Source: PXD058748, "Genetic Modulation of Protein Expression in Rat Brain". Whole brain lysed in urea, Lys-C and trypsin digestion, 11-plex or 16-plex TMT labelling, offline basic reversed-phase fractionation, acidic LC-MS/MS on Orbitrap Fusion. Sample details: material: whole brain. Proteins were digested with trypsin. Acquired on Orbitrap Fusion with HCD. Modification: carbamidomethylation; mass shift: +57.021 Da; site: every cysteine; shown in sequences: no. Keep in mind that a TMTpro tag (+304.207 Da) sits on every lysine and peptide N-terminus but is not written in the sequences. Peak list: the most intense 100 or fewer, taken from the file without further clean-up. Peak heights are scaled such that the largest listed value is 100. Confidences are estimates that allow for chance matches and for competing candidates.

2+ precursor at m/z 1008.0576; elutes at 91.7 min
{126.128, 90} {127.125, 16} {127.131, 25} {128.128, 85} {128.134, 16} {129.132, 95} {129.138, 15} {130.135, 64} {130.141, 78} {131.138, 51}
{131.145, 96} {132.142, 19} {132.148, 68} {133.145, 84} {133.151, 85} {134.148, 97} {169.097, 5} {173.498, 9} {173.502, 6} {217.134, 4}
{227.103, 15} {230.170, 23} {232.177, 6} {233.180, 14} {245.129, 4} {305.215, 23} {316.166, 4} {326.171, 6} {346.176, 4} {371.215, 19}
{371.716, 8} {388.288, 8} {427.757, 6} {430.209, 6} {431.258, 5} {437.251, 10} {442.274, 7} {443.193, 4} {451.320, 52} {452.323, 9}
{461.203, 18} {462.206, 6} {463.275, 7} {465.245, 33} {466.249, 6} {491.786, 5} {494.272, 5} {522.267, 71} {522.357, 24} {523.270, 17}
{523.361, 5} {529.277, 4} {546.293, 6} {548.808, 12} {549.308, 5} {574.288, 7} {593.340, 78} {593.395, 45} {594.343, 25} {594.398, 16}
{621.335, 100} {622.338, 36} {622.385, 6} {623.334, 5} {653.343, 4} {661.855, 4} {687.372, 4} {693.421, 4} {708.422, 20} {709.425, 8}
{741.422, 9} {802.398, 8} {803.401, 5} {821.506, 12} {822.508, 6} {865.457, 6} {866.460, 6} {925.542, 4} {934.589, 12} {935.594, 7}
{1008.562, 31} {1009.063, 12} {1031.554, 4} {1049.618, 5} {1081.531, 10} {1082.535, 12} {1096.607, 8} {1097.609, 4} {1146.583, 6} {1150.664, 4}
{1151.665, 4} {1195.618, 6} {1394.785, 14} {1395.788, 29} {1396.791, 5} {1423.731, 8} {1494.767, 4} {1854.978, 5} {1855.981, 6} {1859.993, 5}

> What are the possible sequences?
CGVPFTDLLDAAK
Chance of being right: 0.99

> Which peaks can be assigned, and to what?
126.128 → tag reporter
127.125 → tag reporter
127.131 → tag reporter
128.128 → tag reporter
128.134 → tag reporter
129.132 → tag reporter
129.138 → tag reporter
130.135 → tag reporter
130.141 → tag reporter
131.138 → tag reporter
131.145 → tag reporter
132.142 → tag reporter
132.148 → tag reporter
133.145 → tag reporter
133.151 → tag reporter
134.148 → tag reporter
217.134 → internal PF-28
245.129 → internal PF
305.215 → intact tag
346.176 → internal PFT
437.251 → a1
451.320 → y1
452.323 → y1 M+1
461.203 → internal PFTD
462.206 → internal PFTD M+1
465.245 → b1
466.249 → b1 M+1
494.272 → a2
522.267 → b2
522.357 → y2
523.270 → b2 M+1
523.361 → y2 M+1
574.288 → internal PFTDL
593.340 → a3
593.395 → y3
594.343 → a3 M+1
594.398 → y3 M+1
621.335 → b3
622.338 → b3 M+1
687.372 → internal PFTDLL
708.422 → y4
709.425 → y4 M+1
821.506 → y5
822.508 → y5 M+1
865.457 → b5
866.460 → b5 M+1
934.589 → y6
935.594 → y6 M+1
1049.618 → y7
1081.531 → b7
1082.535 → b7 M+1
1150.664 → y8
1151.665 → y8 M+1
1394.785 → y10

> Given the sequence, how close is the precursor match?
Error -2.4 ppm vs. calculated m/z 1008.0600.

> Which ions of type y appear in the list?
y1, y2, y3, y4, y5, y6, y7, y8 and y10.